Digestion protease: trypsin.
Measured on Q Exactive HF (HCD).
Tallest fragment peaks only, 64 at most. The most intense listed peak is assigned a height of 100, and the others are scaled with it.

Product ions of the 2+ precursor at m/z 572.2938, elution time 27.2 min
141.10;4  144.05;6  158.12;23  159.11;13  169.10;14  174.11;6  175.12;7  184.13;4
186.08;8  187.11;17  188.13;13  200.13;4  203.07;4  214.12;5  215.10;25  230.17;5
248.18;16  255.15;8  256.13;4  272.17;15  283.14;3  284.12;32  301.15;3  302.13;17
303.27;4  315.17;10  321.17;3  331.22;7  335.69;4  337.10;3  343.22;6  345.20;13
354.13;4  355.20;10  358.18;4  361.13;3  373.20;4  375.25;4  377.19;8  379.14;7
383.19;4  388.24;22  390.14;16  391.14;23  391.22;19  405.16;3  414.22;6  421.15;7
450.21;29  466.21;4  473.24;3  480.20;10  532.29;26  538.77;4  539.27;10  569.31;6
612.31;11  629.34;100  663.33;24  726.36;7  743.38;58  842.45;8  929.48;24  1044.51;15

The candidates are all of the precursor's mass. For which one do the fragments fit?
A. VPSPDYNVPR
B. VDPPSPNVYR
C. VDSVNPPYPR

Answer C: VDSVNPPYPR.

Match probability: 0.99
Ions assigned: 175.12 -> y1+; 187.11 -> a2+; 203.07 -> int. DS; 214.12 -> int. VN; 215.10 -> b2+; 255.15 -> y2-NH3+; 272.17 -> y2+; 283.14 -> int. SVN-H2O; 284.12 -> b3-H2O+; 301.15 -> int. SVN; 302.13 -> b3+; 315.17 -> y5++; 358.18 -> int. PPY; 383.19 -> b4-H2O+; 532.29 -> y4+; 612.31 -> y5-NH3+; 629.34 -> y5+; 726.36 -> y6-NH3+; 743.38 -> y6+; 842.45 -> y7+; 929.48 -> y8+; 1044.51 -> y9+